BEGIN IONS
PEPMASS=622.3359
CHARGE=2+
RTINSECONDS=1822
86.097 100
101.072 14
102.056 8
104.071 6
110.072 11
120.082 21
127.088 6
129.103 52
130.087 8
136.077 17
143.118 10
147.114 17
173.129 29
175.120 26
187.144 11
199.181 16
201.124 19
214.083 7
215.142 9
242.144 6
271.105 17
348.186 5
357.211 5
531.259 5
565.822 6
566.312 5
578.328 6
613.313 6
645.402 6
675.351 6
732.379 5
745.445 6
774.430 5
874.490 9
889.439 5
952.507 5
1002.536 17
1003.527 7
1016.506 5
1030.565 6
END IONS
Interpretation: [Formyl]-NAGVEGSLIVEK [low]
Precursor neutral mass: 1242.657 Da
Ions assigned: L/I immonium 86.097, E immonium 102.056, y(1)-H2O 129.103, y(1)-NH3 130.087, y(1) 147.114, b(2) 214.083, b(3) 271.105, y(3)-H2O 357.211, y(7) 745.445, y(8) 874.490

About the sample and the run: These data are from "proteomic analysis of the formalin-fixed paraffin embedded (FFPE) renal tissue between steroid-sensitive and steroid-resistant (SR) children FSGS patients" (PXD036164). In terms of species, the sample is from Homo sapiens. Pediatric focal segmental glomerulosclerosis patients were compared by steroid response to find proteins and pathways linked to steroid resistance. Formalin-fixed paraffin-embedded renal biopsies from steroid-sensitive and steroid-resistant patients were profiled by label-free LC-MS/MS proteomics. The sample: material: kidney biopsy, formalin-fixed paraffin-embedded; clinical group: focal segmental glomerulosclerosis (children). Cleavage enzyme: trypsin. The measurements used Q Exactive HF as the mass spectrometer and HCD for fragmentation.